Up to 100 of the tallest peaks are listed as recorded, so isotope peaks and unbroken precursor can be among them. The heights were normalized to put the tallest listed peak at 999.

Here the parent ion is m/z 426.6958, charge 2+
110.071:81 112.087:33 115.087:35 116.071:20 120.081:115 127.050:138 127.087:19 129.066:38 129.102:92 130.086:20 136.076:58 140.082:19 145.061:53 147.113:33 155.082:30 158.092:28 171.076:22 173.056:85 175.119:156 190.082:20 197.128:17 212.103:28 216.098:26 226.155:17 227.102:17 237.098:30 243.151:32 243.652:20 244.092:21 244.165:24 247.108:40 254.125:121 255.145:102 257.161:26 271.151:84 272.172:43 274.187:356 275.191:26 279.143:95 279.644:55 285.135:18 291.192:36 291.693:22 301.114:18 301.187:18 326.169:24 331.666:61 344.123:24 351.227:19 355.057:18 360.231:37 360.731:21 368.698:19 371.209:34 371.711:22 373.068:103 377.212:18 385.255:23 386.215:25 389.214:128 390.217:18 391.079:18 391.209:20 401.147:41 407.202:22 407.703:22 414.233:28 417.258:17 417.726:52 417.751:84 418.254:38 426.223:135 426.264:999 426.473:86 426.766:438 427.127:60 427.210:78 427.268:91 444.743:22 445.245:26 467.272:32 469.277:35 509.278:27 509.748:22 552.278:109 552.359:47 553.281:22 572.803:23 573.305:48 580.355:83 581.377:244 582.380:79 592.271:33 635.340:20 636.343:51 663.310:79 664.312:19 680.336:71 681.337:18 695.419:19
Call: GDQYDVR (confident)
Modified residues: none
Molecular formula: C35H53N11O14
Calculated mass: 851.3773 Da
Error: -0.3 ppm
Intensity explained: 22%
Identified fragments:
112.087  R-NH3 immonium
136.076  Y immonium
145.061  a2
158.092  y1-NH3
173.056  b2
175.119  y1
257.161  y2-NH3
274.187  y2
275.191  y2 M+1
301.114  b3
331.666  y5-H2O++
389.214  y3
390.217  y3 M+1
552.278  y4
553.281  y4 M+1
663.310  y5-NH3
664.312  y5-NH3 M+1
680.336  y5
681.337  y5 M+1
Probable co-eluting peptide: NRPVIPR [z=2] - b2 271.151, y2 272.172, y3 385.255, b4 467.272, b5 580.355, y5 581.377

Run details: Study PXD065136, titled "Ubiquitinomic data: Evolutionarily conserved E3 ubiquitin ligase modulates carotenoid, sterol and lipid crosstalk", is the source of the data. Source species: Phaffia rhodozyma. Sample conditions: strain: CBS 6938; material: cells; time: 12 h culture; extract: K-ε-GG ubiquitin remnant peptide enrichment. Digestion of the proteins employed trypsin. Data were collected with HCD fragmentation on Q Exactive HF-X.